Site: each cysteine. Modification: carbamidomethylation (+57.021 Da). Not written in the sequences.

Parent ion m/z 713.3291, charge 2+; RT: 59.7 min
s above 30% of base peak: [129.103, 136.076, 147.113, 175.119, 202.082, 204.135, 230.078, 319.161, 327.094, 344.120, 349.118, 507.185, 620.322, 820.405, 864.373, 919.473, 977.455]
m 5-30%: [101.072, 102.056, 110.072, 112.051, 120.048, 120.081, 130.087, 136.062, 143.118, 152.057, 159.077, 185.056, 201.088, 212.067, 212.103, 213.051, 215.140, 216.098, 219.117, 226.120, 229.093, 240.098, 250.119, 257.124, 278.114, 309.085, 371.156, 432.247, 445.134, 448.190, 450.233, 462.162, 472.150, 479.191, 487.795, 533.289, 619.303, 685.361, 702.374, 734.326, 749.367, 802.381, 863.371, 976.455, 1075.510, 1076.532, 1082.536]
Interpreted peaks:
ion	m/z
y1	147.113
y2	204.135
y3	319.161
y4	432.247
y5	533.289
y6	620.322
y7	749.367
y8	820.405
y9	919.473
y10	1082.536
b2	230.078
b3	344.120
b4	507.185
y1-18	129.103
y1-17	130.087
b2-18	212.067
b2-17	213.051
b3-17	327.094
a2	202.082
a4	479.191
int. AE	201.088
int. TL	215.140
int. NN	229.093
int. NY-28	250.119
int. NY	278.114
imm(E)	102.056
imm(Y)	136.076
Top hit: DNNYVAESTLN[+0.9840]GK
Chance of being right: 99%
Elemental formula: C59H92N16O25
Calculated mass: 1424.6420 Da
Precursor mass error: +1.2 ppm
Intensity explained: 58%
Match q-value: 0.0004
Source protein: C-type lectin domain-containing protein (clec-85, Q95XX2)
Position in protein: 112-124
Organism: Caenorhabditis elegans
Precursor neutral mass: 1424.644 Da

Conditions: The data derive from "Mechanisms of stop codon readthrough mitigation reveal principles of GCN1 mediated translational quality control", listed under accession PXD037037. The study's record names Caenorhabditis elegans and Homo sapiens. Digest: trypsin. For these measurements the instrument was Q Exactive HF and fragmentation was done by HCD.